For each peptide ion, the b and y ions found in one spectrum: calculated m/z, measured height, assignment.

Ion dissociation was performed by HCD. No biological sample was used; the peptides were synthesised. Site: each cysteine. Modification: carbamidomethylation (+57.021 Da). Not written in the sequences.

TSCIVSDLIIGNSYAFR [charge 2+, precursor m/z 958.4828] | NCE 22
175.119 (7.0) (y1)
322.187 (8.0) (y2)
349.118 (11.0) (b3)
393.224 (11.0) (y3)
462.202 (20.0) (b4)
556.288 (7.0) (y4)
561.270 (21.0) (b5)
643.320 (11.0) (y5)
648.302 (4.0) (b6)
757.363 (22.0) (y6)
814.384 (100.0) (y7)
876.413 (34.0) (b8)
927.468 (84.0) (y8)
989.497 (43.0) (b9)
1040.552 (41.0) (y9)
1102.581 (26.0) (b10)
1153.636 (16.0) (y10)
1159.603 (8.0) (b11)
1268.663 (14.0) (y11)
1273.646 (2.0) (b12)
1355.695 (56.0) (y12)
1454.764 (31.0) (y13)
1567.848 (5.0) (y14)

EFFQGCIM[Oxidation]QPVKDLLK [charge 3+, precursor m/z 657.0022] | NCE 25
147.113 (3.0) (y1)
277.118 (9.0) (b2)
544.313 (8.0) (y9 2+)
600.855 (8.0) (y10 2+)
680.870 (12.0) (y11 2+)
709.381 (100.0) (y12 2+)
773.410 (34.0) (y13 2+)
812.524 (3.0) (y7)
846.944 (49.0) (y14 2+)

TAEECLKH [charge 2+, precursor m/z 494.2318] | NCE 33
156.077 (100.0) (y1)
173.092 (82.0) (b2)
284.172 (18.0) (y2)
302.135 (13.0) (b3)
397.256 (8.0) (y3)
408.189 (17.0) (y6 2+)
443.708 (28.0) (y7 2+)
557.286 (29.0) (y4)
591.208 (5.0) (b5)
686.329 (33.0) (y5)
815.372 (71.0) (y6)
886.409 (23.0) (y7)

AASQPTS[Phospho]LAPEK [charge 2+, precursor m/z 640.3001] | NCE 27
143.081 (18.0) (b2)
147.113 (8.0) (y1)
230.114 (6.0) (b3)
276.155 (2.0) (y2)
358.172 (10.0) (b4)
373.208 (37.0) (y3)
444.245 (10.0) (y4)
461.718 (19.0) (y8 2+)
525.747 (2.0) (y9 2+)
557.329 (2.0) (y5)
569.263 (4.0) (y10 2+)
604.782 (2.0) (y11 2+)
724.328 (3.0) (y6)
907.392 (2.0) (b9)
922.428 (100.0) (y8)
1137.519 (6.0) (y10)

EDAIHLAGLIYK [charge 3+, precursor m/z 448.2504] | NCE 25
147.113 (15.0) (y1)
212.134 (7.0) (y3 2+)
245.077 (3.0) (b2)
268.676 (4.0) (y4 2+)
310.176 (45.0) (y2)
423.260 (47.0) (y3)
457.777 (100.0) (y8 2+)
514.319 (40.0) (y9 2+)
536.344 (9.0) (y4)
549.837 (72.0) (y10 2+)
593.366 (70.0) (y5)
607.351 (32.0) (y11 2+)
664.403 (32.0) (y6)
777.487 (24.0) (y7)
914.546 (7.0) (y8)
920.484 (1.0) (b9)

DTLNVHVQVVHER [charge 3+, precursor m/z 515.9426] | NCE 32
175.119 (9.0) (y1)
217.082 (28.0) (b2)
221.114 (5.0) (y3 2+)
270.648 (1.0) (y4 2+)
304.162 (6.0) (y2)
384.212 (2.0) (y6 2+)
433.746 (7.0) (y7 2+)
441.220 (26.0) (y3)
502.275 (74.0) (y8 2+)
540.289 (21.0) (y4)
551.809 (23.0) (y9 2+)
608.831 (69.0) (y10 2+)
639.357 (21.0) (y5)
665.373 (100.0) (y11 2+)
680.336 (1.0) (b6)
715.897 (4.0) (y12 2+)
767.416 (50.0) (y6)
779.405 (1.0) (b7)
866.484 (42.0) (y7)
907.463 (2.0) (b8)
1003.543 (18.0) (y8)
1006.532 (1.0) (b9)
1102.612 (1.0) (y9)